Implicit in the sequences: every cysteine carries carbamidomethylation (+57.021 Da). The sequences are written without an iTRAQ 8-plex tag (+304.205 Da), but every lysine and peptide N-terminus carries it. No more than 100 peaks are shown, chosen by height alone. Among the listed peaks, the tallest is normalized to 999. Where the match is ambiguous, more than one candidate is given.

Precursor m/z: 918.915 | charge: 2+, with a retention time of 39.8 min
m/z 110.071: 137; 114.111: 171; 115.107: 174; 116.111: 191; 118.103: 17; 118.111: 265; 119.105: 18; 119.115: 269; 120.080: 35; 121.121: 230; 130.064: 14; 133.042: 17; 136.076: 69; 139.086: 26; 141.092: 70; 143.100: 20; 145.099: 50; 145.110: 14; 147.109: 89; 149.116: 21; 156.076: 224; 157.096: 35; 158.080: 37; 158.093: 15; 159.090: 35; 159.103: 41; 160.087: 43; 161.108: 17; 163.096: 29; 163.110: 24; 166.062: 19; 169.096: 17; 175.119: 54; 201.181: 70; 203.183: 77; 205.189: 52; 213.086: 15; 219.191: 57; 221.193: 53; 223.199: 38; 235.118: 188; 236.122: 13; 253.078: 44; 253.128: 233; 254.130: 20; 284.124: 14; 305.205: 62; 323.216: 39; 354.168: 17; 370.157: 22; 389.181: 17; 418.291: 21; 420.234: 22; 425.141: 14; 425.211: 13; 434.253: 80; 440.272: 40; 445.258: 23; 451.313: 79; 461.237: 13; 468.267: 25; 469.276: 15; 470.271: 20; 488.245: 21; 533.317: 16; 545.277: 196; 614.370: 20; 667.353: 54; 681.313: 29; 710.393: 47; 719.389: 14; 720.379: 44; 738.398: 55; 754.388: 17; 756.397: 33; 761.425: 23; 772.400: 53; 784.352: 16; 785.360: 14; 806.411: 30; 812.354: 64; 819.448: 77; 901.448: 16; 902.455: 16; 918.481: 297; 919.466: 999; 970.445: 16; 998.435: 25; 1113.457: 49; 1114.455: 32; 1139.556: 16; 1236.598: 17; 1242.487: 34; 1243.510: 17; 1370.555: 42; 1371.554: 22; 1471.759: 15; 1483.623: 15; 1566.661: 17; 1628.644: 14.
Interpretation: ECSMWDEQITPH
Confidence: secure
PTMs: only the fixed ones
Chemical formula: C71[13C]7H117N20[15N]O26S2
Calculated monoisotopic mass: 1835.8125 Da
Matched intensity: 41%
Bonds covered: 10 of 11
Source protein: Putative hemocytin (C7M84_019118, A0A3R7P7D5)
Protein positions: 653-664
Protein's organism: Penaeus vannamei
What each peak is: y1+ (156.08) | y2+ (253.13) | b1+ (434.25) | b3+ (681.31) | b4+ (812.35) | b5+ (998.44) | b6+ (1113.46) | b7+ (1242.49) | b8+ (1370.56) | b9+ (1483.62) | y2-H2O+ (235.12) | y6-NH3++ (354.17) | b10-H2O+ (1566.66) | imm(H) (110.07) | imm(C(cam)) (133.04) | imm(W) (159.09) | tag reporter (114.11) | tag reporter (115.11) | tag reporter (116.11) | tag reporter (118.10) | tag reporter (118.11) | tag reporter (119.11) | tag reporter (119.12) | tag reporter (121.12) | y2-H2O+ isotope (236.12) | y2+ isotope (254.13) | b6+ isotope (1114.46) | b8+ isotope (1371.55)

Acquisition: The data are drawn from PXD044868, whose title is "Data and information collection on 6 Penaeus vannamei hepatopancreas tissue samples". Biological source: Penaeus vannamei. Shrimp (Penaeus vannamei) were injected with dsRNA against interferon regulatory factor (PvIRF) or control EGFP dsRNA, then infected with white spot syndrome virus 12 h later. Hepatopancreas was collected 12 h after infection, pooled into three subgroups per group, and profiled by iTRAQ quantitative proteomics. The sample: material: hepatopancreas; treatment: white spot syndrome virus infection; time: 12 h post infection. Digestion protease: trypsin. Tandem mass spectra were obtained on Q Exactive HF.